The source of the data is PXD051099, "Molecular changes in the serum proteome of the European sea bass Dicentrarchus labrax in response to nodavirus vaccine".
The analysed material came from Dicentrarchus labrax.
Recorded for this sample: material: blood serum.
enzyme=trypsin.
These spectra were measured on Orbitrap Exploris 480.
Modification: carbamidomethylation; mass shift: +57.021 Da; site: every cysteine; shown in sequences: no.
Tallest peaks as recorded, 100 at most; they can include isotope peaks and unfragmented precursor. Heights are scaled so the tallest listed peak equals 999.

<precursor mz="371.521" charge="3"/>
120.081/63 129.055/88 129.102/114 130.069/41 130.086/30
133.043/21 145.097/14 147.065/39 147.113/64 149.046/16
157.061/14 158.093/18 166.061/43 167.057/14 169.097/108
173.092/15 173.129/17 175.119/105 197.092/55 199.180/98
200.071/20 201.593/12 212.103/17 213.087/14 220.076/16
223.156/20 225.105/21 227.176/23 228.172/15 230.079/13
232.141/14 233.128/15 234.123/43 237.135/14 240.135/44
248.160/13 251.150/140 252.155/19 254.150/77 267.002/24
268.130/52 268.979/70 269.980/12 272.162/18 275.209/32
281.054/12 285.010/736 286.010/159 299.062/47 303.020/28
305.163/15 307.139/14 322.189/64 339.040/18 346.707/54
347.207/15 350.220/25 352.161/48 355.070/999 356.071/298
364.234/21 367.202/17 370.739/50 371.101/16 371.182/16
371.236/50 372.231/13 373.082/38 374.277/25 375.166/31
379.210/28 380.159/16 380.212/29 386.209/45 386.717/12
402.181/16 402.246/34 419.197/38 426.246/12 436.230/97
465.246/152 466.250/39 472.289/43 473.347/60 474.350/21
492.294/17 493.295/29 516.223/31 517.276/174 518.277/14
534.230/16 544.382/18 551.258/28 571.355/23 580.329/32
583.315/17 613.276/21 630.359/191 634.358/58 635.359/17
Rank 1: IHVDPDNFR, 50% or LHVDPDNFR, 50%
These differ only by I and L, which have the same mass.
Measured neutral mass: 1111.541 Da
Assignments (best match): y1 at 175.12, y2 at 322.19, y3 at 436.23, y4 at 551.26, b2 at 251.15, b3 at 350.22, b4 at 465.25, b4^2+ at 233.13, y1-17 at 158.09, y2-17 at 305.16, y4-17 at 534.23, a2 at 223.16, imm F at 120.08, b2 iso1 at 252.16, b4 iso1 at 466.25